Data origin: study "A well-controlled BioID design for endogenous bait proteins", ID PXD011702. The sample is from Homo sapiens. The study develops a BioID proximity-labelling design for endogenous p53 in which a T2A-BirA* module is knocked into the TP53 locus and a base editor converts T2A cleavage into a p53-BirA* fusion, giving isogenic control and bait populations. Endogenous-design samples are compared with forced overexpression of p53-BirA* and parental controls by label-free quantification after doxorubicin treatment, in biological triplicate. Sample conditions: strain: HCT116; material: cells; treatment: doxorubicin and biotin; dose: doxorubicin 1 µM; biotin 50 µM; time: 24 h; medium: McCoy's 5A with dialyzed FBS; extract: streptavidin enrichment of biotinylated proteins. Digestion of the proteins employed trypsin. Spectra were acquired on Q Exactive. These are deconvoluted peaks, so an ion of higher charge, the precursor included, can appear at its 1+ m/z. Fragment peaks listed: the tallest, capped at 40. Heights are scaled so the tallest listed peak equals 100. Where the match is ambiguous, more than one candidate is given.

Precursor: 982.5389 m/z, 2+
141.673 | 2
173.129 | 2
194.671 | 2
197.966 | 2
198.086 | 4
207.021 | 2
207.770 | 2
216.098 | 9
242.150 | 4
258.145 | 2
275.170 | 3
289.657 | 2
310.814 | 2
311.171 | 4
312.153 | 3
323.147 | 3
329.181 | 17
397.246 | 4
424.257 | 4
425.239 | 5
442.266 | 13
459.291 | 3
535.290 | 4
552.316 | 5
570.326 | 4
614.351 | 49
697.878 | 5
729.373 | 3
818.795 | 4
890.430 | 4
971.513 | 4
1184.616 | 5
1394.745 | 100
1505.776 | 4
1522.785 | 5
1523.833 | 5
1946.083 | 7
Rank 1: LINTQAIFAKCTGMIILGG (confidence 30%)
Peaks accounted for: 198.086 -> internal NT-18, 216.098 -> internal NT, 311.171 -> internal INT-18, 329.181 -> internal INT, 424.257 -> b4-18, 425.239 -> b4-17, 442.266 -> b4, 552.316 -> b5-18, 570.326 -> b5, 697.878 -> y14^2+, 1394.745 -> y14, 1505.776 -> y15-17, 1522.785 -> y15